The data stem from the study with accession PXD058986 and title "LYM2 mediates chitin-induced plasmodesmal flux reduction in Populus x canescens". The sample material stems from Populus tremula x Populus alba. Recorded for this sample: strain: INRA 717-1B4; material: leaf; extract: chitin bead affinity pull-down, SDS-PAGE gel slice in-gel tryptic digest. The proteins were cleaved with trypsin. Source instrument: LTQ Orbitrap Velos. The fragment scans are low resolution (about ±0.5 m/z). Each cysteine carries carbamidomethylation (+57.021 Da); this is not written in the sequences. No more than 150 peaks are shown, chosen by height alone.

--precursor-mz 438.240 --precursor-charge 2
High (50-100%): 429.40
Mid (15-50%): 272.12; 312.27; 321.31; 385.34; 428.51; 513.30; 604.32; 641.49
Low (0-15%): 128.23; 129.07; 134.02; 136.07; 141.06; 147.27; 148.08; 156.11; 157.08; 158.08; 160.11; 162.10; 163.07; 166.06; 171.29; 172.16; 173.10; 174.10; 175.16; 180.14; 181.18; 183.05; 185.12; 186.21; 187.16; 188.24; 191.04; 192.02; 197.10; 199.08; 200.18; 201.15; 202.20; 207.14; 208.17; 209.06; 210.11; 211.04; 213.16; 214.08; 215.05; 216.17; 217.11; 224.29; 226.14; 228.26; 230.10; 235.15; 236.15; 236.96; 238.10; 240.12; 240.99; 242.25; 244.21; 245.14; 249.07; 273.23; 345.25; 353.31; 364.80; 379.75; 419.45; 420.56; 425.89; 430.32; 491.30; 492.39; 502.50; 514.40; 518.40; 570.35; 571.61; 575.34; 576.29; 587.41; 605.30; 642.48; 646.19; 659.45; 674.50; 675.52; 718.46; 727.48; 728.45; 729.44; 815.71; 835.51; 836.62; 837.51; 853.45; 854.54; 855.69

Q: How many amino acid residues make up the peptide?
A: The peptide has 7 residues.

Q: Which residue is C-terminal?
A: Arginine (R)

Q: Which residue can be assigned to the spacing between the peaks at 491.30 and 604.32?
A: The gap amounts to 113.02; the matching residue is leucine or isoleucine (L/I) at residue mass 113.08.

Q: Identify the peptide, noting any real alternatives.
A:
* FSQQLPR (prob. 0.99)

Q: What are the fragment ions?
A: 175.16: y1 +R | 272.12: y2 +P | 385.34: y3 +L | 513.30: y4 +Q | 641.49: y5 +Q | 321.31: y5²⁺ | 728.45: y6 +S | 364.80: y6²⁺ | 235.15: b2 +FS | 491.30: b4 +QQ | 604.32: b5 +L | 345.25: b3-H2O | 587.41: b5-NH3 | 207.14: a2 | 429.40: parent-H2O²⁺ | 492.39: b4 M+1 | 514.40: y4 M+1 | 605.30: b5 M+1 | 642.48: y5 M+1 | 729.44: y6 M+1

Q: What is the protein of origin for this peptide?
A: Uncharacterized protein (D5086_018326, A0ACC4BR10), residues 225 to 231; it is shared, with other genes numbering 2.

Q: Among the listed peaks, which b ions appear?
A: b2, b4 and b5.

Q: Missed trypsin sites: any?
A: No.